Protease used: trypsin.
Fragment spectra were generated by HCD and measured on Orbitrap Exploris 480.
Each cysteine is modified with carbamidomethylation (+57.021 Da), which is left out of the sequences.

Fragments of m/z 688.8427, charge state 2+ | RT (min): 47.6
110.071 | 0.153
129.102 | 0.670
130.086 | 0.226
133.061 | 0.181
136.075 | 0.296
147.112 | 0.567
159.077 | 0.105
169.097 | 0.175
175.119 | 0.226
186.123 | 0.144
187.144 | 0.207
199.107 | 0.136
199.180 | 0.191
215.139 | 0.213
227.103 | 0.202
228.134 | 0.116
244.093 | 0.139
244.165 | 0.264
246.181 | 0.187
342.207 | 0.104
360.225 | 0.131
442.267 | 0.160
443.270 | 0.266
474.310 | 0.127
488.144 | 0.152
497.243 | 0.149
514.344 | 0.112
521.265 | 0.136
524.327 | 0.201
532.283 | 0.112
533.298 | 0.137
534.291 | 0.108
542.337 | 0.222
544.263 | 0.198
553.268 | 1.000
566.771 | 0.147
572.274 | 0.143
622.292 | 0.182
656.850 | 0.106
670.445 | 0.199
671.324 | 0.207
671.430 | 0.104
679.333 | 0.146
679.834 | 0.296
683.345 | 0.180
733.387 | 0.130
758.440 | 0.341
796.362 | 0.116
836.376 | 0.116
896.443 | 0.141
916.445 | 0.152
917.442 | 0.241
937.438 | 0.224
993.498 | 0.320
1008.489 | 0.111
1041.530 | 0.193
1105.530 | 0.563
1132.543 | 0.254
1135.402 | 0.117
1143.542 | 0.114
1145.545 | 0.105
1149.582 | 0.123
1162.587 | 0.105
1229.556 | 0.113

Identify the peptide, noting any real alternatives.
SAIPATDVQTM[+15.9949]AR, 99%

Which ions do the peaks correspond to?
y1 175.119
y5 622.292
y8 937.438
y10 1105.530
y10++ 553.268
b2 159.077
y10-CH4SO 1041.530
y10-CH4SO++ 521.265
y10-H2O++ 544.263
a3 244.165
prec-CH4SO++ 656.850
prec-H2O++ 679.834

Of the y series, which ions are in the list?
y1, y5, y8 and y10.

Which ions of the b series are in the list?
b2.